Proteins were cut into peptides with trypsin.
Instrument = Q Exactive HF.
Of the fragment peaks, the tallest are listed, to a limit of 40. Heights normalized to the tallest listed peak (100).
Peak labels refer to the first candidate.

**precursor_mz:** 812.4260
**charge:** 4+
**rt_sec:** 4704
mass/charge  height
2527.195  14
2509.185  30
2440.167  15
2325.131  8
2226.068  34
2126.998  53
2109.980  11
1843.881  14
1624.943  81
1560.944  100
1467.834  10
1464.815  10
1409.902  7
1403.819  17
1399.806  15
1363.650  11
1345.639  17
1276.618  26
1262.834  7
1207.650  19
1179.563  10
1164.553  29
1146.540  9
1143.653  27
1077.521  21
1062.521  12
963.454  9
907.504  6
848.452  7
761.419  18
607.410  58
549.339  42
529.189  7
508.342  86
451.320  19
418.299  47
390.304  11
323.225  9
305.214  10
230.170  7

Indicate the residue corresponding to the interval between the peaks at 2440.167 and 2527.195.
The difference is 87.028, which corresponds to serine (S), residue mass 87.032.

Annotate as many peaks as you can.
305.21 [intact tag], 390.30 [a1], 418.30 [b1], 451.32 [y1], 508.34 [y2], 529.19 [internal-PDSND], 549.34 [b2], 607.41 [y3], 761.42 [b4], 848.45 [b5], 1077.52 [b7], 1146.54 [b8-H2O], 1164.55 [b8], 1403.82 [y11], 1843.88 [b14], 2109.98 [b17-NH3], 2127.00 [b17], 2226.07 [b18], 2325.13 [b19], 2440.17 [b20], 2509.19 [b21-H2O], 2527.20 [b21]

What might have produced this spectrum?
1. (+304.21)-IMPDSNDSPPAEREPGEVVDSLVGK(+304.21) | firm, 99%

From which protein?
Spindlin-1 (Spin1, Q4V8J7), residues 192 to 216; the same sequence is also encoded elsewhere (other genes: 2).

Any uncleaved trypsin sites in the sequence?
1, located after R13.

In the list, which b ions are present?
b1, b2, b4, b5, b7, b8, b14, b17, b18, b19, b20 and b21.

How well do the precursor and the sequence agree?
The m/z calculates to 812.4257, so the error is +0.4 ppm.